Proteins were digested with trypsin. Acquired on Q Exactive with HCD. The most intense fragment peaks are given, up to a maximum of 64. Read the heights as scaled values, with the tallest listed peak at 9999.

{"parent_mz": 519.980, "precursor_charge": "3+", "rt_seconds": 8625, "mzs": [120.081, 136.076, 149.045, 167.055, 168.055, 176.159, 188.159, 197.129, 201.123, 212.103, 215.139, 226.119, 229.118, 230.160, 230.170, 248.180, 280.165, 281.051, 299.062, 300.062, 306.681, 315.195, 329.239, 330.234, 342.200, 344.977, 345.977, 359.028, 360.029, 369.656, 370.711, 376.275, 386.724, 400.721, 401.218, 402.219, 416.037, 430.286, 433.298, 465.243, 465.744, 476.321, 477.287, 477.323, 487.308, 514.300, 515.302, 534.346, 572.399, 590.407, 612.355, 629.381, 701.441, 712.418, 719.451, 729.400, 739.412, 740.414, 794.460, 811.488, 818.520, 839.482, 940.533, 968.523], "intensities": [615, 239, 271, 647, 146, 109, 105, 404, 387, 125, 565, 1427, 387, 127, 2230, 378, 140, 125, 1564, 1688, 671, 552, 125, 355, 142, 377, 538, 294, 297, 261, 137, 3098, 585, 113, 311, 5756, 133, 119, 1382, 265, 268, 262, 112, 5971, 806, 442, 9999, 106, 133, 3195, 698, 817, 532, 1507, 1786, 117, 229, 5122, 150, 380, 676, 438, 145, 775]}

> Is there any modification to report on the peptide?
Yes, record a TMT 6/10/11-plex tag on the N-terminus and a TMT 6/10/11-plex tag on K10.

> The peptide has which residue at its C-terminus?
K (lysine).

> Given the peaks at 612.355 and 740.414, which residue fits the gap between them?
Subtraction gives 128.059, which matches the residue mass of glutamine (Q) (128.059).

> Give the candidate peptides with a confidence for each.
[+229.1629]-GDLPQVEITK[+229.1629] (99%)

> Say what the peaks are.
b(3) at 515.30, y(2) at 477.32, b(2) at 402.22, b(5) at 740.41, y(3) at 590.41, y(1) at 376.28, cleaved tag at 230.17, y(4) at 719.45, a(5) at 712.42, int(PQ) at 226.12, a(3) at 487.31, b(7) at 968.52, b(4) at 612.36, y(5) at 818.52, int(IT) at 215.14, y(4)-H2O at 701.44, p-NH3^3+ at 514.30, b(6) at 839.48, int(IT-H2O) at 197.13, int(DL-CO) at 201.12, int(DL) at 229.12, a(6) at 811.49, a(7) at 940.53, int(VEI) at 342.20, y(3)-H2O at 572.40, y(2)-H2O^2+ at 230.16

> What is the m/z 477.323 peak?
The peak at m/z 477.323 is assigned to y(2), which represents the last 2 residues (TK), charge 1+.

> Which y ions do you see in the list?
y1, y2, y3, y4 and y5.